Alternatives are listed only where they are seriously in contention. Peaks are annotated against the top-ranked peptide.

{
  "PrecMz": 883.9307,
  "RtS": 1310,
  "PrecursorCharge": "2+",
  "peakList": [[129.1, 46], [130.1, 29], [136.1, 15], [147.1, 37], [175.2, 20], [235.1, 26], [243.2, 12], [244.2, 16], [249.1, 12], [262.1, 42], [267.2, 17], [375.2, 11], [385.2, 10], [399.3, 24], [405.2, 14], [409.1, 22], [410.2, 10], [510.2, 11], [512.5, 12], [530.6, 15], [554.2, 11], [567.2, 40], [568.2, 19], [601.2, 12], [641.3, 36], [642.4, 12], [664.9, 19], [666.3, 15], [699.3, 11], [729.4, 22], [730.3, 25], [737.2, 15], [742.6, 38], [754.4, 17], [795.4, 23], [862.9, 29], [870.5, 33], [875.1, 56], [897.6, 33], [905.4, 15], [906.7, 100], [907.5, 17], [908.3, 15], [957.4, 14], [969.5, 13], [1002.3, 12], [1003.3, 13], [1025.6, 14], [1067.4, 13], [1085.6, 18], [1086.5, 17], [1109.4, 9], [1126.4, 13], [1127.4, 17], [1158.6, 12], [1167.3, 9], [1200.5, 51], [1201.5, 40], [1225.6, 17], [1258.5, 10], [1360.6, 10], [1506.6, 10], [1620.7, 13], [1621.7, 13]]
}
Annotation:
- 147.1: y1 +K
- 262.1: y2 +D
- 409.1: y3 +F
- 510.2: y4 +T
- 567.2: y5 +G
- 897.6: y8 +SQD
- 1025.6: y9 +Q
- 1126.4: y10 +T
- 399.3: b3 +[+42.0106]-LKD
- 512.5: b4 +L
- 641.3: b5 +E
- 870.5: b7 +TQ
- 957.4: b8 +S
- 1085.6: b9 +Q
- 1200.5: b10 +D
- 1620.7: b14
- 129.1: y1-H2O
- 244.2: y2-H2O
- 1109.4: y10-NH3
- 267.2: b2-NH3
- 1067.4: b9-H2O
- 742.6: y13++ or b6
- 875.1: parent-H2O++
- 568.2: y5 iso1
- 642.4: b5 iso1
- 1201.5: b10 iso1
- 1621.7: b14 iso1
Candidate peptides:
- [+42.0106]-LKDLETQSQDGTFDK - probable, 90%
PTMs: acetylation on the N-terminus
Precursor mass error: +5.6 ppm
Share of listed intensity explained: 51%
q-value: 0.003
Stretches of unproven order: L1-D3

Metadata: The sample was digested using trypsin. Setup: Orbitrap Fusion, HCD. Expect fragment mass errors of up to 0.5 m/z.